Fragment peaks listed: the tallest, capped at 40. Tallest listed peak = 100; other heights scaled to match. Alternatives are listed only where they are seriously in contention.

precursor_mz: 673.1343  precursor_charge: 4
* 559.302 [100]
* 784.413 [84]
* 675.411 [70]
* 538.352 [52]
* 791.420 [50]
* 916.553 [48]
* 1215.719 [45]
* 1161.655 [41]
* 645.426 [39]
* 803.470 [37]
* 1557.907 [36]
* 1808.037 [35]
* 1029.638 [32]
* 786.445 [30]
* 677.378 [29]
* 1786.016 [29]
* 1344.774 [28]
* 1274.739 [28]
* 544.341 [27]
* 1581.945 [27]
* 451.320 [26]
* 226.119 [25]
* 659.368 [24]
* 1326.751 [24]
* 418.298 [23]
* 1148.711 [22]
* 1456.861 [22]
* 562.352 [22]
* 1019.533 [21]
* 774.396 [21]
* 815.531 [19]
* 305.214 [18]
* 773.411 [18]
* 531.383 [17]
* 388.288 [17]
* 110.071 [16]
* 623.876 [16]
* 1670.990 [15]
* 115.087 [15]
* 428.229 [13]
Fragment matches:
- 451.320: y1
- 538.352: y2
- 675.411: y3
- 803.470: y4
- 916.553: y5
- 1029.638: y6
- 1215.719: y7
- 1456.861: y9
- 1557.907: y10
- 1670.990: y11
- 1786.016: y12
- 562.352: b2
- 677.378: b3
- 791.420: b4
- 1019.533: b6
- 786.445: y4-NH3
- 1326.751: y8-NH3
- 544.341: b2-H2O
- 659.368: b3-H2O
- 773.411: b4-H2O
- 774.396: b4-NH3
- 428.229: int(LQW)
- 110.071: imm H
- 305.214: whole tag
Assignment: EK(+304.21)DNIDITLQWLIQHSK(+304.21) - 0.99
Theoretical neutral mass: 2688.5096 Da
Precursor error: -0.6 ppm
Matched intensity: 57%
Bonds covered: 14 of 16
Measured neutral mass: 2688.508 Da

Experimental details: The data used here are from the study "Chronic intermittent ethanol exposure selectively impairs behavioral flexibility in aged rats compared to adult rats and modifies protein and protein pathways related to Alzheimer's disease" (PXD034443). Species: Rattus norvegicus. Recorded for this sample: material: hippocampus; time: young adult (8 weeks old at start); tmt mix: ethanol gavage and water gavage rats; fraction: 7. Digestion protease: trypsin. These spectra were measured on Q Exactive HF.